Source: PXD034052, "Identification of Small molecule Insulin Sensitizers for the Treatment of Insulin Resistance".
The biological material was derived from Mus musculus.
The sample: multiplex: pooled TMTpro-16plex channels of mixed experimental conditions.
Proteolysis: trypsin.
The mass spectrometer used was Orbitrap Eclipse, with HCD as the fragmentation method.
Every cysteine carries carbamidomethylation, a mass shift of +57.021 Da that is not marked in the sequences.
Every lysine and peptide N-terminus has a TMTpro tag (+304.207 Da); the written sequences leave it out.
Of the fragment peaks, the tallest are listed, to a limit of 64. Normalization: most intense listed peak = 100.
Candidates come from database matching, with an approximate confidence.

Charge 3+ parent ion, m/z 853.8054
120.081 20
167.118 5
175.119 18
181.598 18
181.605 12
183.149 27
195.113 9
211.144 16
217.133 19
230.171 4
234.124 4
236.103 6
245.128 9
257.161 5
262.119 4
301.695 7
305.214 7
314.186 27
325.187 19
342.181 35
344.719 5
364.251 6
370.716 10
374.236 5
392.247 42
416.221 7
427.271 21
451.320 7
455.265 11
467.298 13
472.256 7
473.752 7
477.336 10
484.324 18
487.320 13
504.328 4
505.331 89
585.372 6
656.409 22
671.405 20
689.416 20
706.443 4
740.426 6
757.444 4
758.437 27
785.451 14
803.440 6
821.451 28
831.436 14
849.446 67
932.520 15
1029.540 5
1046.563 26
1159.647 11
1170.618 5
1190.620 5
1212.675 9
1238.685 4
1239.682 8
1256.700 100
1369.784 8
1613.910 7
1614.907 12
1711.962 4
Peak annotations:
- y(1), 175.119
- y(4), 484.324
- y(5), 585.372
- y(6), 656.409
- y(7), 785.451
- y(8), 932.520
- y(9), 1046.563
- y(10), 1159.647
- y(11), 1256.700
- y(12), 1369.784
- y(14), 1613.910
- b(1), 392.247
- b(2), 505.331
- b(4), 689.416
- b(5), 849.446
- b(8), 1190.620
- y(2)-NH3, 257.161
- y(4)-NH3, 467.298
- y(9)-NH3, 1029.540
- y(11)-H2O, 1238.685
- y(11)-NH3, 1239.682
- b(2)-H2O, 487.320
- b(4)-H2O, 671.405
- b(5)-H2O, 831.436
- a(1), 364.251
- a(2), 477.336
- a(5), 821.451
- internal-PP-CO, 167.118
- internal-LP-CO, 183.149
- internal-PP, 195.113
- internal-LP, 211.144
- internal-PF-CO, 217.133
- internal-NF-CO, 234.124
- internal-PF, 245.128
- internal-NF, 262.119
- internal-PLN, 325.187
- internal-PPF, 342.181
- internal-PPFI, 455.265
- internal-PLNF, 472.256
- imm. F, 120.081
- intact tag, 305.214
- y(14) M+1, 1614.907
Candidate: SLPSCPPFIPLNFEATPIVR
Chance of being right: 99%
Elemental formula: C113[13C]7H188N26[15N]2O31S; Theoretical neutral mass: 2558.3892 Da; Bonds covered: 15 of 19; Observed mass: 2558.394 Da; Peptide ends: one end was not made by the enzyme; Order not fixed by the main ion series: P3-S4, P7-F8, P17-V19